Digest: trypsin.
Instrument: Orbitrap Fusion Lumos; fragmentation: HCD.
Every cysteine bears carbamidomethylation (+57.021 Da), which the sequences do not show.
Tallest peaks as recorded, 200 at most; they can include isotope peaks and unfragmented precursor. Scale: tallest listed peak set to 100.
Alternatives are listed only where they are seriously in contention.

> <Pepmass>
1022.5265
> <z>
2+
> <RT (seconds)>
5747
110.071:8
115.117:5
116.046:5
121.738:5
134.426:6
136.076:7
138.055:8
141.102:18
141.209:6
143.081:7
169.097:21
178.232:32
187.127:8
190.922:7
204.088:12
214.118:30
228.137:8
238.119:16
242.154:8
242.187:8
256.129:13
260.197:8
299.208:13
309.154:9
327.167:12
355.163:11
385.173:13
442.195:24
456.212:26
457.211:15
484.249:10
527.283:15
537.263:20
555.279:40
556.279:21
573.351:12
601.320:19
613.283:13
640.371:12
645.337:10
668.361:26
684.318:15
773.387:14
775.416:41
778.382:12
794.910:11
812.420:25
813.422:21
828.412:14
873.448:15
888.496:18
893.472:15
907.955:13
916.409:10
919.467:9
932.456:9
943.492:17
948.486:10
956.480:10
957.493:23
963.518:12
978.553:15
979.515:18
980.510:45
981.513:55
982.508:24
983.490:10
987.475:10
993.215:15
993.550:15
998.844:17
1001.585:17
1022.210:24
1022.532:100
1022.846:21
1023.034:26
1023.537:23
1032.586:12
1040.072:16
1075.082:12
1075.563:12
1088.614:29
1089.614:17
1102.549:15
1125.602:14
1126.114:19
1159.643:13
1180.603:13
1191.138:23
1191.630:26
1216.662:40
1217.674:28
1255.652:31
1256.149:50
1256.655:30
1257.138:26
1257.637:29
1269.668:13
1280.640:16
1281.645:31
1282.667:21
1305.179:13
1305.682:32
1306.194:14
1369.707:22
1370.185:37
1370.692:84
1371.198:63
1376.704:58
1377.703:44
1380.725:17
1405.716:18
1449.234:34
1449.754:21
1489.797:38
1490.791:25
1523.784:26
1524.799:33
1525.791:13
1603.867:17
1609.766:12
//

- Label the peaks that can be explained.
  - 573.351: y4
- 775.416: y6 +SD
- 888.496: y7 +I
- 1001.585: y8 +L
- 1088.614: y9 +S
- 1159.643: y10 +A
- 1216.662: y11 +G
- 1376.704: y12 +C
- 1489.797: y13 +L
- 442.195: b4
- 555.279: b5 +L
- 668.361: b6 +L
- 1269.668: b12
- 537.263: b5-H2O
- 948.486: b17-NH3^2
- 527.283: a5
- 640.371: a6
- 1022.532: p^2
- 355.163: int PQE
- 556.279: b5+i
- 1023.034: p^2+i
- 1023.537: p^2+2i
- 1089.614: y9+i
- 1217.674: y11+i
- 1377.703: y12+i
- 1490.791: y13+i

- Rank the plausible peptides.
  SPQELLCGASLISDRWVL
Probability correct: 90%